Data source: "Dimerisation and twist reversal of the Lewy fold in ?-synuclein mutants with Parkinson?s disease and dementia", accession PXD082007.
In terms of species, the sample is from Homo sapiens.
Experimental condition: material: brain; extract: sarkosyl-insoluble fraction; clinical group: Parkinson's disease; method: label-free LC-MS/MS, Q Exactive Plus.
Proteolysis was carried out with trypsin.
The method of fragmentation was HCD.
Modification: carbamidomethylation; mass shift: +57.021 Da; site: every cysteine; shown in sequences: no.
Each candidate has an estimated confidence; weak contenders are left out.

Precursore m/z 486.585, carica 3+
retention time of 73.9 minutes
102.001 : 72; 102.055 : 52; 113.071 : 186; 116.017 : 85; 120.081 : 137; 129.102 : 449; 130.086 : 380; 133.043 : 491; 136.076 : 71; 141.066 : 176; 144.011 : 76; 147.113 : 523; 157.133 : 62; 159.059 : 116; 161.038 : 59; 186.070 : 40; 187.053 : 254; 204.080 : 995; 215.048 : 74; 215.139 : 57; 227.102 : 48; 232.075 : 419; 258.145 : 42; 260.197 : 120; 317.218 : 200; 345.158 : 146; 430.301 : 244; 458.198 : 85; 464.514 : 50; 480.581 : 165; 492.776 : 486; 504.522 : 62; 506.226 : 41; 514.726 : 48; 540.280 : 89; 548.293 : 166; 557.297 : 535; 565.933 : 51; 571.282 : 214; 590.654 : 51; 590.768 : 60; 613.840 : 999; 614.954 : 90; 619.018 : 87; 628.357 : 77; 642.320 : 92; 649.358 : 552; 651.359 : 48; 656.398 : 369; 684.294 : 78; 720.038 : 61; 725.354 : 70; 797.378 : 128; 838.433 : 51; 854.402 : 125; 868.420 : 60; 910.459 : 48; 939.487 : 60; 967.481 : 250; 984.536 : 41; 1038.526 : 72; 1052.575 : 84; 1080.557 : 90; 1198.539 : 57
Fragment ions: imm E (102.055), y1-18 (129.102), y1-17 (130.086), a1 (133.043), y1 (147.113), a2 (204.080), int PE (227.102), b2 (232.075), y2 (260.197), y3 (317.218), b3 (345.158), y4 (430.301), int EGRD (458.198), precursor-18^3 (480.581), y9^2 (492.776), b9^2 (514.726), y10-18^2 (548.293), y10^2 (557.297), b11-18^2 (590.768), y11^2 (613.840), y12^2 (649.358), y6 (656.398), b11 (1198.539)
Leading candidate: CALEGRDPELGLK (99%)
Intensity explained: 67%
Backbone bonds with an ion: 9 of 12
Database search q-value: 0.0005
Source protein: Elongation factor Tu, mitochondrial (TUFM, P49411)
Residues: 225-237
Observed mass: 1456.733 Da
Peptide ends: one end was not made by the enzyme
Residues whose order the peaks leave open: G5-D7, P8-E9